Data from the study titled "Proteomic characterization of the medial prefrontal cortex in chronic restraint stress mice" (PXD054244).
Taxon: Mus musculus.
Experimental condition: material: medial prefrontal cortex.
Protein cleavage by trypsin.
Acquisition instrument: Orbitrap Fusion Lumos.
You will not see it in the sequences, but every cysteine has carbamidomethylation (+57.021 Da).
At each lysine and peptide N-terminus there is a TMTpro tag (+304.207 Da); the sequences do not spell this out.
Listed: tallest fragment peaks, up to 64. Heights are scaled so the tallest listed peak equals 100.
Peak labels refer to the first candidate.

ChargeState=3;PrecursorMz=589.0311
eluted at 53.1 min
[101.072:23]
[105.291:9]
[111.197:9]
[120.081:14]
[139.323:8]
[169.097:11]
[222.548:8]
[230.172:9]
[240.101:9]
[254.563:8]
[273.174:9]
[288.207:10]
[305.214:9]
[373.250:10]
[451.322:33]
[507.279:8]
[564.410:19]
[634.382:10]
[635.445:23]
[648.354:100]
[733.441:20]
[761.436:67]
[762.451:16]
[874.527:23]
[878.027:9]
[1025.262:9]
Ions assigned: {"451.322": "y1 +K", "564.410": "y2 +L", "635.445": "y3 +A", "373.250": "y7^3", "648.354": "b3 +DLD", "761.436": "b4 +L", "874.527": "b5 +L", "733.441": "a4", "101.072": "imm. Q", "305.214": "whole tag"}
Ranking:
  DLDLLQQALK 0.99
Molecular formula: C67[13C]14H139N15[15N]4O23
Calculated monoisotopic mass: 1764.0642 Da
Bonds covered: 6 of 9
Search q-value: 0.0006
Source protein: Cell surface hyaluronidase (Cemip2, Q5FWI3)
Location: 1372-1381
Species: Mus musculus
Precursor neutral mass: 1764.071 Da